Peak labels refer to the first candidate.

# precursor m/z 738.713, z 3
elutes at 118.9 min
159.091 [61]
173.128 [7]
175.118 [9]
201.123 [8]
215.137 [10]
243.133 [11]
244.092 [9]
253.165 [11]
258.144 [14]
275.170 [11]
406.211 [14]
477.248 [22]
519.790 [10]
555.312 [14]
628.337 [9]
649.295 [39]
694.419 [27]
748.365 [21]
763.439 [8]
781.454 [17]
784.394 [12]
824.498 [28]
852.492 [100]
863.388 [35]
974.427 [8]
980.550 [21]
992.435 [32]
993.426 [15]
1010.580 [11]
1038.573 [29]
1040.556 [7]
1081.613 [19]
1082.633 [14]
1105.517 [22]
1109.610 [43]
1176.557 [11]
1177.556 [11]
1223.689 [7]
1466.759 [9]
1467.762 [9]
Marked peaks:
159.091: imm(W)
175.118: b3-H2O²⁺
215.137: internal-LE-CO
243.133: internal-LE
244.092: internal-GDA
253.165: b2-NH3
258.144: y2-NH3
275.170: y2
406.211: y3
477.248: y4
519.790: b9²⁺
555.312: b10²⁺
649.295: y6
694.419: b6
748.365: y7
763.439: b7-H2O
781.454: b7
824.498: a8
852.492: b8
863.388: y8
974.427: y9-H2O
992.435: y9
1010.580: a9
1038.573: b9
1081.613: a10
1105.517: y10
1109.610: b10
1176.557: y11
1177.556: y11 isotope
1466.759: b13
1467.762: b13 isotope
Candidates:
* IRPVIDSAWALEDVGDAMQK - 0.99
Modifications: none | Formula: C97H156N26O31S | Monoisotopic mass: 2213.1151 Da | Explained intensity: 87% | Bond coverage: 12 of 19 | Source protein: Synaptic vesicle membrane protein VAT-1,Synaptic vesicle membrane protein VAT-1 homolog-like,Synaptic vesicle membrane protein VAT-1 homolog (MEDL_63081, A0A8S3VCN7) | Organism: Mytilus edulis | Measured neutral mass: 2213.117 Da

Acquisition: Biological source: Mytilus edulis. Sample details: material: digestive gland mitochondria; extract: phosphoprotein enrichment; treatment: hypoxia-reoxygenation (10 min anoxia, 15 min reoxygenation). Protease used: trypsin. Acquired on Q Exactive.